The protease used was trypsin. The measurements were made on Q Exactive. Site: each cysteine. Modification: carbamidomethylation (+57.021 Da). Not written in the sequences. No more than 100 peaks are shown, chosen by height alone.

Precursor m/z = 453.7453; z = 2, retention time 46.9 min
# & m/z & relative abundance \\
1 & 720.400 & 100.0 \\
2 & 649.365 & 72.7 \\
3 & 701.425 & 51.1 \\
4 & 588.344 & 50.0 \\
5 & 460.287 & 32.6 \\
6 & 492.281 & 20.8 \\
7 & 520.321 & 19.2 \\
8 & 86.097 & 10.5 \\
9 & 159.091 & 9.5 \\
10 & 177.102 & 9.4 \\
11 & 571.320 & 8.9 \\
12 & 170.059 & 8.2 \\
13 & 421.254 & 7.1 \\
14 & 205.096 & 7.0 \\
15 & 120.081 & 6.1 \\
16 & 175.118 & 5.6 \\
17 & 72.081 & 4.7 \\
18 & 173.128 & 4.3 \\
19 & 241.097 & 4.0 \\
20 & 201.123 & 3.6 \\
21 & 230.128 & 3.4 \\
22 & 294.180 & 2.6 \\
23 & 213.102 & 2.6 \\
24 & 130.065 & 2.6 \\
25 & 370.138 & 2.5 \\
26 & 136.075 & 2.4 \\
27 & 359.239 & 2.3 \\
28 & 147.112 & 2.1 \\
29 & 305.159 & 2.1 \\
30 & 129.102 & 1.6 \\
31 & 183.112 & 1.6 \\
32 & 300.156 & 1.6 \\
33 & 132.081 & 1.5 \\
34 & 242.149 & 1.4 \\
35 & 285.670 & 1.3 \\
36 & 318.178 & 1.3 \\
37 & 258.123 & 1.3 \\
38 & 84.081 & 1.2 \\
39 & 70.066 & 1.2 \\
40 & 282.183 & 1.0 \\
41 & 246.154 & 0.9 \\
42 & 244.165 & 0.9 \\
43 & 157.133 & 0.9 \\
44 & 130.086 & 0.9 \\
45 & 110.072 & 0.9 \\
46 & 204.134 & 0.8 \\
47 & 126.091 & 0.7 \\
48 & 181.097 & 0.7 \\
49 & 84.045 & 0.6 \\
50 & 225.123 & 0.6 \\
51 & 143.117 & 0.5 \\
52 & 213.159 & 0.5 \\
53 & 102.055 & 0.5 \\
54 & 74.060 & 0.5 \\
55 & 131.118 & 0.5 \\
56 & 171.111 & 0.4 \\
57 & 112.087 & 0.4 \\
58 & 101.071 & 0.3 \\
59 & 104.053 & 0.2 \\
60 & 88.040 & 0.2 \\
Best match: WAEVVFR
Conf.: firm
Monoisotopic mass: 905.4759 Da
Mass error: +0.1 ppm
Intensity explained: 48%
Cleavages seen: 5 of 6
Precursor neutral mass: 905.476 Da
Residues the ladder does not order: V5-F6
Identified fragments: 175.118 = y1; 421.254 = y3; 520.321 = y4; 649.365 = y5; 720.400 = y6; 258.123 = b2; 305.159 = y2-NH3; 230.128 = a2; 300.156 = internal-AEV; 72.081 = imm(V); 84.045 = imm(E-H2O); 102.055 = imm(E); 112.087 = imm(R-NH3); 120.081 = imm(F); 159.091 = imm(W)